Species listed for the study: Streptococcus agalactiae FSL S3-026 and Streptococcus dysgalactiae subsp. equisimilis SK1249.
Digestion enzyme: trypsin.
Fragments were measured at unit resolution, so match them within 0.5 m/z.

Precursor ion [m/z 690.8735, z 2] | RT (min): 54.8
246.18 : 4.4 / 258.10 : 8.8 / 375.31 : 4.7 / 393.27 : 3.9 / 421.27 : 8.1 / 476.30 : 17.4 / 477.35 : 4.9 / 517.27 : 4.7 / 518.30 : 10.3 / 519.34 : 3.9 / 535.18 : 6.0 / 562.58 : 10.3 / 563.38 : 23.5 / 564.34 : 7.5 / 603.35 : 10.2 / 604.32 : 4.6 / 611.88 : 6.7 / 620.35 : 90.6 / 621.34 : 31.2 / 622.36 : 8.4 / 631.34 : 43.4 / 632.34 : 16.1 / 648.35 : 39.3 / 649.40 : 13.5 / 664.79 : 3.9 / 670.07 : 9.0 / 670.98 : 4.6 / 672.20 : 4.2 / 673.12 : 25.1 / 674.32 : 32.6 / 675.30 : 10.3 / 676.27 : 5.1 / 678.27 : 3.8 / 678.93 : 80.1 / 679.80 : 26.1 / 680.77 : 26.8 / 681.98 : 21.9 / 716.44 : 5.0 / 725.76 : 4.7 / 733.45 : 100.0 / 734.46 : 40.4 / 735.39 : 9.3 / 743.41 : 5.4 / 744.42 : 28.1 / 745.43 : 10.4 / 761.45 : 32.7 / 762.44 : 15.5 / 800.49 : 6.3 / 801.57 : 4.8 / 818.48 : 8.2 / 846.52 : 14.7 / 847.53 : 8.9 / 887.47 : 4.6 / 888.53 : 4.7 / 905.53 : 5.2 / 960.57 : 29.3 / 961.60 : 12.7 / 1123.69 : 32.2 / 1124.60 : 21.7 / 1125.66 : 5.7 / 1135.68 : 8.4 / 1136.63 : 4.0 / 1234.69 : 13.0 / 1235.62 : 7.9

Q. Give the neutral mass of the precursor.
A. 1379.732 Da = 2 × (m/z − 1.00728).

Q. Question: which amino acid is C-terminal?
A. Lysine, written K.

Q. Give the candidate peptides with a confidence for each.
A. TGVYNIIGSTEVK
Posterior probability: 99%
Not ruled out: none close

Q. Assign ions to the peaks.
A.
246.18: y2
258.10: b3
375.31: y3
393.27: a4
421.27: b4
476.30: y4
477.35: y4 M+1
517.27: b5-H2O
518.30: b5-NH3
519.34: b5-NH3 M+1
535.18: b5
562.58: y10^2
563.38: y5
564.34: y5 M+1
603.35: y6-NH3
604.32: y6-NH3 M+1
611.88: y11^2
620.35: y6
621.34: y6 M+1
631.34: b6-NH3 or y12-H2O^2
648.35: b6
649.40: b6 M+1
716.44: y7-NH3
733.45: y7
734.46: y7 M+1
743.41: b7-H2O
744.42: b7-NH3
745.43: b7-NH3 M+1
761.45: b7
762.44: b7 M+1
800.49: b8-H2O
818.48: b8
846.52: y8
847.53: y8 M+1
887.47: b9-H2O
888.53: b9-NH3
905.53: b9
960.57: y9
961.60: y9 M+1
1123.69: y10
1124.60: y10 M+1
1135.68: b11
1136.63: b11 M+1
1234.69: b12
1235.62: b12 M+1

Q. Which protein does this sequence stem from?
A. C3-binding GBS surface protein (gbcA, Q5YLN9, Streptococcus agalactiae), residues 400 to 412 (not unique: other genes encoding it, 5).

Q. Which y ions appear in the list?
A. y2, y3, y4, y5, y6, y7, y8, y9, y10 and y11.

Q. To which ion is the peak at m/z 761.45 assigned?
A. The ion b7 accounts for m/z 761.45: the first 7 residues (TGVYNII), charge 1+.